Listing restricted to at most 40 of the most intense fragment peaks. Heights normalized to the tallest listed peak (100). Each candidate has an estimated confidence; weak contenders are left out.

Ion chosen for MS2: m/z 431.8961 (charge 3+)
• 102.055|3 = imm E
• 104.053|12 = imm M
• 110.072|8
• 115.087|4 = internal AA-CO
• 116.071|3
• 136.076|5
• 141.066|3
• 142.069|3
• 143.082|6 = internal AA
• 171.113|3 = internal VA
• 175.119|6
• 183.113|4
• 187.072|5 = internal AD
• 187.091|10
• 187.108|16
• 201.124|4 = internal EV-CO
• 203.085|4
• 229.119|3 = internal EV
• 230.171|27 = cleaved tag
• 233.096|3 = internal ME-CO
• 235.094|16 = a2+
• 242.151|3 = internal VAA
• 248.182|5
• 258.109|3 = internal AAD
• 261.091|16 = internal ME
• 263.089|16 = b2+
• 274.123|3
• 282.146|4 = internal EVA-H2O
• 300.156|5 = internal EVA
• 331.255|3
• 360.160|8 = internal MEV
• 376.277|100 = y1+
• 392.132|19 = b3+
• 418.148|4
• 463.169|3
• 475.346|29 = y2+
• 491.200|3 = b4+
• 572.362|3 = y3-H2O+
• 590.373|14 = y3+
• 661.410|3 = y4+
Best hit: MMEVAAADVK(tmt) 99%
Mass error: -0.5 ppm | Share of listed intensity explained: 80% | Source protein: Cytosolic non-specific dipeptidase (CNDP2, Q96KP4) | Precursor neutral mass: 1292.666 Da | Residues whose order the peaks leave open: none

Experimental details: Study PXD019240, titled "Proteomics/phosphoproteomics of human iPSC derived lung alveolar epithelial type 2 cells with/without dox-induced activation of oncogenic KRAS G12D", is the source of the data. Source species: Homo sapiens. Conditions of this sample: strain: iPSC line with NKX2-1 GFP and SFTPC tdTomato reporters; material: iPSC-derived alveolar epithelial type 2 cells; genotype: doxycycline-inducible KRAS G12D in AAVS1; extract: whole proteome; tmt mix: doxycycline vs vehicle. The proteins underwent trypsin digestion. Analysis was carried out on Q Exactive HF-X. Multiply charged fragments may be listed at their singly charged m/z, since the data were charge-deconvoluted.